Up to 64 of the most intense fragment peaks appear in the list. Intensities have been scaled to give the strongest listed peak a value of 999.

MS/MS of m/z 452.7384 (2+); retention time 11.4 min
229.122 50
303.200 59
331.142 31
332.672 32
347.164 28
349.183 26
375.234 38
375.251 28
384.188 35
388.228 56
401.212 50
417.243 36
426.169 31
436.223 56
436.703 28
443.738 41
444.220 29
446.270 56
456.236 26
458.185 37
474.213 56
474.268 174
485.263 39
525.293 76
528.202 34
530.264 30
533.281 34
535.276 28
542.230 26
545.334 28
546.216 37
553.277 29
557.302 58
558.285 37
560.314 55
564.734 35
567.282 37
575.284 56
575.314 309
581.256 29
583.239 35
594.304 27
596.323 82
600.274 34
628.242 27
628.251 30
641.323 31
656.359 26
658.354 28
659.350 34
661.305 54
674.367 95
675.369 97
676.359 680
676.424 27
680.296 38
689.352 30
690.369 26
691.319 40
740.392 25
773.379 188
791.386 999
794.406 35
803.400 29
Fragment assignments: b2 (229.122), y3 (303.200), y4 (417.243), prec-H2O^2+ (443.738), prec-NH3^2+ (444.220), y5 (474.268), y6-H2O (557.302), y6-NH3 (558.285), y6 (575.314), y7-H2O (658.354), y7 (676.359), y8-H2O (773.379), y8 (791.386)
Best candidate: IDTTGNGVK
Assignment confidence: firm, 99%
Modified residues: none
Calculated monoisotopic mass: 903.4662 Da
Explained intensity: 57%
Cleavages seen: 6 of 8
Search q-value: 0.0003
Observed mass: 903.462 Da

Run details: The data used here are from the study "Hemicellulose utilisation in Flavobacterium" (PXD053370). Species sampled: Flavobacterium sp. F52. Cultures harvested at mid-late growth, lysed by boiling in LDS buffer, single SDS-PAGE gel band excised, reduced/alkylated, trypsin digested; nanoLC-ESI-MS/MS on Orbitrap Fusion, 60 min gradient, 25 cm column; MaxQuant LFQ. Conditions of this sample: strain: DSM2064 (UW101); material: whole cells; medium: minimal A medium with xyloglucan. Protease for the digest: trypsin. Data acquired on Orbitrap Fusion.